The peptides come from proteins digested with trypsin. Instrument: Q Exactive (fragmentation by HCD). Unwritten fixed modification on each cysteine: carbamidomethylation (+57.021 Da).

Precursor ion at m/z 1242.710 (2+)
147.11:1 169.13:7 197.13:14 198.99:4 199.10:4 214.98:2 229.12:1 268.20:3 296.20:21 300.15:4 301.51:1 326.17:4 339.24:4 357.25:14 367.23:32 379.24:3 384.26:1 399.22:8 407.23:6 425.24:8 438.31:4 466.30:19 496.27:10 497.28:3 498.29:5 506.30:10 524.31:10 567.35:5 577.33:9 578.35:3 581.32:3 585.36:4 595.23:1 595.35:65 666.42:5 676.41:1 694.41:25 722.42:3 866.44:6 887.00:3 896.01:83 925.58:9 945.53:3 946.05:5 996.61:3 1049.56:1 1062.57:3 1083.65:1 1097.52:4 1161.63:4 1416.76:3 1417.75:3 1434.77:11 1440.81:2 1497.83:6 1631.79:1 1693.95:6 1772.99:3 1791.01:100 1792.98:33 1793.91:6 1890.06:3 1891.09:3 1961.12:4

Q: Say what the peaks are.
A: y1 +K at 147.11 | y3 +PI at 357.25 | y9 at 925.58 | y10 +A at 996.61 | y11 +S at 1083.65 | y14 +TQQ at 1440.81 | y15 +G at 1497.83 | y17 +PV at 1693.95 | y18 +P at 1791.01 | y18++ at 896.01 | y19 +V at 1890.06 | y19++ at 945.53 | y20 +A at 1961.12 | b2 +EV at 229.12 | b3 +P at 326.17 | b4 +V at 425.24 | b5 +V at 524.31 | b6 +A at 595.35 | b7 +V at 694.41 | y3-H2O at 339.24 | y4-H2O at 438.31 | y18-H2O at 1772.99 | y18-H2O++ at 887.00 | b4-H2O at 407.23 | b5-H2O at 506.30 | b6-H2O at 577.33 | b7-H2O at 676.41 | a6 at 567.35 | a7 at 666.42 | internal VP-CO at 169.13 | internal VP at 197.13 | internal VPV at 296.20 | internal PVVA at 367.23 | internal PVVAV at 466.30

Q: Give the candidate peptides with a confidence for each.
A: EVPVVAVPPVGTQQSAPVVSSVPIK (0.99)

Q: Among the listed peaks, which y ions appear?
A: y1, y3, y9, y10, y11, y14, y15, y17, y18, y19 and y20.

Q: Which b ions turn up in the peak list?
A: b2, b3, b4, b5, b6 and b7.

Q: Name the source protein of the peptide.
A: Ribosome binding protein 1 (RRBP1, A0A8V0Z8S8, Gallus gallus), residues 174 to 198 (not unique: other genes encoding it, 1).